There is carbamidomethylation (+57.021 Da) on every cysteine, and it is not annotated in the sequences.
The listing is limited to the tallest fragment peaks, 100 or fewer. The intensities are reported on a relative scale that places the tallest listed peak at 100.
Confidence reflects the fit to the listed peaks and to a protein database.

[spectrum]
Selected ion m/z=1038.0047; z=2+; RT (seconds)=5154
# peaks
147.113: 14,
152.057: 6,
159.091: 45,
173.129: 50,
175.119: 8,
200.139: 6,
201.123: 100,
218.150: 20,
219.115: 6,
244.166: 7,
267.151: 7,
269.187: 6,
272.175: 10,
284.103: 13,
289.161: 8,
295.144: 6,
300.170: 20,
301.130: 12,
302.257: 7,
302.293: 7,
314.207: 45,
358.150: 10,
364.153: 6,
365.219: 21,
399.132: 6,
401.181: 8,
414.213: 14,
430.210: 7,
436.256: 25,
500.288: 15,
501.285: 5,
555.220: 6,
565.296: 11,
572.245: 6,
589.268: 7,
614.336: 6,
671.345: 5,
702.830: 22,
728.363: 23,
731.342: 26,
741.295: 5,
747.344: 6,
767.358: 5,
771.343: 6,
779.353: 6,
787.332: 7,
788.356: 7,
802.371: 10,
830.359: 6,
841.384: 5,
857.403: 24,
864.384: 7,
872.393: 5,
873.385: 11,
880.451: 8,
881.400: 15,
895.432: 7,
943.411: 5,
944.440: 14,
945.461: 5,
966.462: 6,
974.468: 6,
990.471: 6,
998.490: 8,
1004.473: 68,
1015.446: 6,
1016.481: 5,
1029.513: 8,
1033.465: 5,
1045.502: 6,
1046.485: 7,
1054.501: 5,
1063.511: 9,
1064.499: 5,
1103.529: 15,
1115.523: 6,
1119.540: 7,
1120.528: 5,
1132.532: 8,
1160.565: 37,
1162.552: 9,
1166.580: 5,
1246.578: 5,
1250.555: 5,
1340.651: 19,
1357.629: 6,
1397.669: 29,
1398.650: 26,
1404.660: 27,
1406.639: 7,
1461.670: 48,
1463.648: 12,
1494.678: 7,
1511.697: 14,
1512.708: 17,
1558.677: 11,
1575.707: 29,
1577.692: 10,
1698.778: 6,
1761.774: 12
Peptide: TVIWNGPM(+15.99)GVFEYEAFAK
Certainty: confident, 99%
Formula: C98H139N21O27S; Calculated mass: 2073.9870 Da; Error: +3.8 ppm; Matched intensity: 65%; Protein: Phosphoglycerate kinase (PGK, D8LEV5); Location: 402-419; Species: Ectocarpus siliculosus; Precursor neutral mass: 2073.995 Da
Labelled peaks: 147.113 is y1 | 159.091 is imm(W) | 173.129 is a2 | 200.139 is y2-18 | 201.123 is b2 | 218.150 is y2 | 219.115 is internal AF | 272.175 is internal IW-28 | 300.170 is internal IW | 301.130 is internal WN | 314.207 is b3 | 358.150 is internal WNG | 364.153 is internal YEA | 365.219 is y3 | 414.213 is internal IWN | 436.256 is y4 | 500.288 is b4 | 565.296 is y5 | 614.336 is b5 | 671.345 is b6 | 702.830 is y12(2+) | 728.363 is y6 | 731.342 is y13(2+) | 779.353 is y14-18(2+) | 788.356 is y14(2+) | 857.403 is y7 | 872.393 is y15-18(2+) | 881.400 is y15(2+) | 1004.473 is y8 | 1054.501 is b10-17 | 1103.529 is y9 | 1160.565 is y10 | 1340.651 is y12-64 | 1397.669 is y13-64 | 1404.660 is y12 | 1461.670 is y13 | 1558.677 is y14-17 | 1575.707 is y14 | 1761.774 is y15

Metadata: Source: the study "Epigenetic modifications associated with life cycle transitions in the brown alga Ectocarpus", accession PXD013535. The sample originates from Ectocarpus siliculosus. Sample details: strain: Ec32; material: histones from isolated nuclei; extract: acid-extracted histones, SDS-PAGE gel band, protease digest. Enzyme used for proteolysis: trypsin. Which instrument and fragmentation? Q Exactive HF-X and HCD.